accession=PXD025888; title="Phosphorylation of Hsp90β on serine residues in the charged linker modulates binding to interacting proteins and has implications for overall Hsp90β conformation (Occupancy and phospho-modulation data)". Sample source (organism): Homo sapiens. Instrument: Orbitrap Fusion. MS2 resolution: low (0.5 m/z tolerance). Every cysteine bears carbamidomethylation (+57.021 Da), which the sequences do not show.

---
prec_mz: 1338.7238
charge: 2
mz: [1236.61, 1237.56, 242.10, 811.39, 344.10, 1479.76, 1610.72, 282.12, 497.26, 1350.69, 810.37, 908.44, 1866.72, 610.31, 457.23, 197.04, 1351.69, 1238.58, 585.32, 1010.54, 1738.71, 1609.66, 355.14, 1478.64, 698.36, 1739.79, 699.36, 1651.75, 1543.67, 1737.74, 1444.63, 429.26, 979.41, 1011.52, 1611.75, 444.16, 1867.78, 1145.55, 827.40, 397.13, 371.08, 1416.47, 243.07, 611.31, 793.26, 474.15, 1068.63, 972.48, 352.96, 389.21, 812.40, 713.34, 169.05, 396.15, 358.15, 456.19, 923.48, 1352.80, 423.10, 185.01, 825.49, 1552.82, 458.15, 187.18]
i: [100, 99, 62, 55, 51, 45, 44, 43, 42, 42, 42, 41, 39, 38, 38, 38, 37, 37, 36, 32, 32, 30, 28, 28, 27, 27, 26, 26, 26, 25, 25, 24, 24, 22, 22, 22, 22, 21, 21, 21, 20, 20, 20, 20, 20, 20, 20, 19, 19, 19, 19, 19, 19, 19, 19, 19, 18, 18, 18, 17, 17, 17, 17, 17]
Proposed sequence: LQLPVFLQQMQNPESLSILTNPR(+10) - 0.99
Mods: a heavy SILAC label on R23; Chemical formula: C113[13C]6H196N28[15N]4O35S; Precursor error: -0.5 ppm; From protein: Ubiquilin-4 (UBQLN4, Q9NRR5); Residues: 442-464; Measured neutral mass: 2675.433 Da
What each peak is: 185.01 y1, 242.10 b2, 282.12 y2, 355.14 b3, 396.15 y3, 497.26 y4, 610.31 y5, 611.31 y5 13C, 698.36 b6, 810.37 y7, 811.39 b7, 812.40 b7 13C, 923.48 y8, 1010.54 y9, 1011.52 y9 13C, 1236.61 y11, 1350.69 y12, 1351.69 y12 13C, 1478.64 y13, 1609.66 y14, 1737.74 y15, 1738.71 y15 13C